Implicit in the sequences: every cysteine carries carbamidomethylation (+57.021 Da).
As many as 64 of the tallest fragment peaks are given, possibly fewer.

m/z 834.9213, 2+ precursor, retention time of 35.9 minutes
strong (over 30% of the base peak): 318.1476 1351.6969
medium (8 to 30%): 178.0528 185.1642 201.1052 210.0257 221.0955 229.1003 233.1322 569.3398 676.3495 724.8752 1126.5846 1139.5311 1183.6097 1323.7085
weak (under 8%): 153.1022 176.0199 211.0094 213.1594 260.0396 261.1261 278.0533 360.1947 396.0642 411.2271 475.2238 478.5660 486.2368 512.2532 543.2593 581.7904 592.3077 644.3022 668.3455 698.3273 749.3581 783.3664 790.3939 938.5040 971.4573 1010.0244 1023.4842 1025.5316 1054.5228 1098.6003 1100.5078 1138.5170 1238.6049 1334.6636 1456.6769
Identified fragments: 221.0955 -> y(2) | 318.1476 -> y(3) | 486.2368 -> y(5) | 543.2593 -> y(6) | 644.3022 -> y(7) | 1100.5078 -> y(12) | 1456.6769 -> y(15) | 213.1594 -> b(2) | 569.3398 -> b(5) | 938.5040 -> b(9) | 1025.5316 -> b(10) | 1126.5846 -> b(11) | 1183.6097 -> b(12) | 592.3077 -> b(12)^2 | 1351.6969 -> b(14) | 676.3495 -> b(14)^2 | 724.8752 -> b(15)^2 | 790.3939 -> b(16)^2 | 1238.6049 -> y(13)-18 | 1334.6636 -> b(14)-17 | 185.1642 -> a(2) | 201.1052 -> int(PM-28) | 229.1003 -> int(PM)
Match: IVAERPGTNSTGPAPMA [confident, 99%]
PTMs: none
Theoretical neutral mass: 1667.8301 Da
Mass error: -1.2 ppm
Explained intensity: 75%
Bond coverage: 9 of 16
From protein: Transcription intermediary factor 1-beta (TRIM28, Q13263)
Protein's organism: Homo sapiens
Measured neutral mass: 1667.828 Da
Specificity: one end was not made by the enzyme

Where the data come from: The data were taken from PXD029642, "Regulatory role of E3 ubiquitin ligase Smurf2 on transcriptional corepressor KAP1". Organism of origin: Homo sapiens. enzyme=trypsin. For these measurements the instrument was Q Exactive and fragmentation was done by HCD.